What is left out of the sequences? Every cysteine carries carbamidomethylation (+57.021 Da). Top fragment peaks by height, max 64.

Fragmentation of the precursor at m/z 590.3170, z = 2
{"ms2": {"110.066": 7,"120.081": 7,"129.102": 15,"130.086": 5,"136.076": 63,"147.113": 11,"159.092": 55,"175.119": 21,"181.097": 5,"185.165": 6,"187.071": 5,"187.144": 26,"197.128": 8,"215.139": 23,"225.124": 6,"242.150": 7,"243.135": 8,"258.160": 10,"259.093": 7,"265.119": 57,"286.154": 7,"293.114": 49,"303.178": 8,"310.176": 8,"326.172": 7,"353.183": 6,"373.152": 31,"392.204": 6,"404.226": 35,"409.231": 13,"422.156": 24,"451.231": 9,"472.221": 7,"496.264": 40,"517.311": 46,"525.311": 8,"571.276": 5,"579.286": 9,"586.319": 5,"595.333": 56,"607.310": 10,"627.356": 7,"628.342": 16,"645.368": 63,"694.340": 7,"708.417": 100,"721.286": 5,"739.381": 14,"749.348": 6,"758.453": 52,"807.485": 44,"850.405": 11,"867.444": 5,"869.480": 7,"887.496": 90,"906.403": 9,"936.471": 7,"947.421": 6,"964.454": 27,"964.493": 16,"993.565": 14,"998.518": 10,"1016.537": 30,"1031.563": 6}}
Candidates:
1. GEWVLVSPHR, 99%
Modifications: none; Molecular formula: C54H82N16O14; Precursor error: -0.2 ppm; Intensity explained: 30%; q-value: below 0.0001; Residues whose order the peaks leave open: G1-E2, P8-H9
Annotated peaks: {"imm(W)": 159.092, "y1": 175.119, "b2": 187.071, "b3": 373.152, "y3-NH3": 392.204, "y3": 409.231, "b4": 472.221, "y4": 496.264, "y5": 595.333, "y6": 708.417, "y7": 807.485, "y8": 993.565}
Likely co-fragmented peptide: YEELQITAGR, charge 2, m/z 590.30; its peaks: b2 293.114, y3 303.178, y4 404.226, b3 422.156, y5 517.311, y6 645.368, y7 758.453, y8 887.496, y9 1016.537

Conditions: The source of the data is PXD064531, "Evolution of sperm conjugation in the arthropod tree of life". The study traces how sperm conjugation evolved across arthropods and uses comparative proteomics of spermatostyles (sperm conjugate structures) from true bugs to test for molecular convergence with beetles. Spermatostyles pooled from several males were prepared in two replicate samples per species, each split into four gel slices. Conditions of this sample: organism: Cuerna striata; material: spermatostyles (pooled from several males); extract: SDS-PAGE gel slice, in-gel tryptic digest; fraction: gel slice 3. Peptides were produced with trypsin as the protease. The mass spectrometer used for acquisition was Orbitrap Fusion Lumos.